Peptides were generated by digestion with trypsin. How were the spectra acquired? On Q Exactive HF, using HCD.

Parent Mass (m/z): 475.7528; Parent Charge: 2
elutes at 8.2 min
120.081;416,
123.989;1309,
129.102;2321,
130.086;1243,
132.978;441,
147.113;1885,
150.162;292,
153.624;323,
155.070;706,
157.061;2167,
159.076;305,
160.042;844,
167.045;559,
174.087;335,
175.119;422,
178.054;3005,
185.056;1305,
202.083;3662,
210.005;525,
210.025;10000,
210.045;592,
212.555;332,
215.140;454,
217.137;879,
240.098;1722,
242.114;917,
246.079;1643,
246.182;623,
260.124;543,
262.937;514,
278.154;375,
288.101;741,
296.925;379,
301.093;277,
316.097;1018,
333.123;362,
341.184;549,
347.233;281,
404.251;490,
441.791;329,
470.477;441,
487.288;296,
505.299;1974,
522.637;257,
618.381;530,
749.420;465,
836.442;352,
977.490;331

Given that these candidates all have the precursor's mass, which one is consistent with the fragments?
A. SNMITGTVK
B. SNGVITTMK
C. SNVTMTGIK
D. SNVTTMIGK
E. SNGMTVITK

A fits best.

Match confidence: 0.99
Labelled peaks: y1-H2O (129.102) | y1-NH3 (130.086) | y1 (147.113) | a2 (174.087) | b2-NH3 (185.056) | b2 (202.083) | internal TGT-H2O (242.114) | y2 (246.182) | internal TGT (260.124) | b3-NH3 (316.097) | b3 (333.123) | y3 (347.233) | y4 (404.251) | y5-H2O (487.288) | y5 (505.299) | y6 (618.381) | y7 (749.420)